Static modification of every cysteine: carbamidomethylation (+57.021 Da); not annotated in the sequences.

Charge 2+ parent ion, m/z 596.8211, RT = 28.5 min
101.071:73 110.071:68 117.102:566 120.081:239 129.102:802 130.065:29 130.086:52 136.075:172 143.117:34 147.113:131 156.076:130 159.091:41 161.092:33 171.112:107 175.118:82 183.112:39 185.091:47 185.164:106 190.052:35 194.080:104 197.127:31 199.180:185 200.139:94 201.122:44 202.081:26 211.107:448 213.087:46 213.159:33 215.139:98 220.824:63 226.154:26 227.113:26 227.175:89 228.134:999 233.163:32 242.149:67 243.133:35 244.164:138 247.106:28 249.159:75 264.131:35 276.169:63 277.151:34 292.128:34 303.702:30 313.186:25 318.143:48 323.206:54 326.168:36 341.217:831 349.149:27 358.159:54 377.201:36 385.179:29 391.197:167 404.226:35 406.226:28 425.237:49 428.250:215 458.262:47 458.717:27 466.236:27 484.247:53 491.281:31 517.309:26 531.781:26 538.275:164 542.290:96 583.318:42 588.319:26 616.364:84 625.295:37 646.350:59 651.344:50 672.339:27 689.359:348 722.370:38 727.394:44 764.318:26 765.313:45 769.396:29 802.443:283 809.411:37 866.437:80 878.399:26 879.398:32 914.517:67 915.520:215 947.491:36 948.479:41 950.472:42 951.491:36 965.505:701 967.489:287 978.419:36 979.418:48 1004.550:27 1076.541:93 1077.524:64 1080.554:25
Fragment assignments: 147.113 (y1), 244.164 (y2), 341.217 (y3), 428.250 (y4), 542.290 (y5), 689.359 (y6), 802.443 (y7), 965.505 (y8), 228.134 (b2), 391.197 (b3), 651.344 (b5), 129.102 (y1-H2O), 130.086 (y1-NH3), 226.154 (y2-H2O), 323.206 (y3-H2O), 672.339 (y6-NH3), 947.491 (y8-H2O), 948.479 (y8-NH3), 1076.541 (y9-NH3), 538.275 (y9-H2O++), 211.107 (b2-NH3), 200.139 (a2), 185.091 (SP internal), 202.081 (NS internal), 264.131 (QY-CO internal), 292.128 (QY internal), 349.149 (FNS internal), 101.071 (imm. Q), 120.081 (imm. F), 136.075 (imm. Y)
Match: VQYIFNSPPK
Reliability: 99%
Close rivals: nothing close
Mods: none; Chemical formula: C57H85N13O15; Precursor error: -1.0 ppm; Matched intensity: 60%; Observed mass: 1191.628 Da; Order not shown by the fragments: V1-Q2

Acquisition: Taxonomy: Arabidopsis thaliana. The sample: material: anthers; time: flower stage 12-15; genotype: wild type; extract: anti-FLAG immunoprecipitation. Protein digestion was performed with trypsin. Acquisition details: instrument LTQ, fragmentation HCD.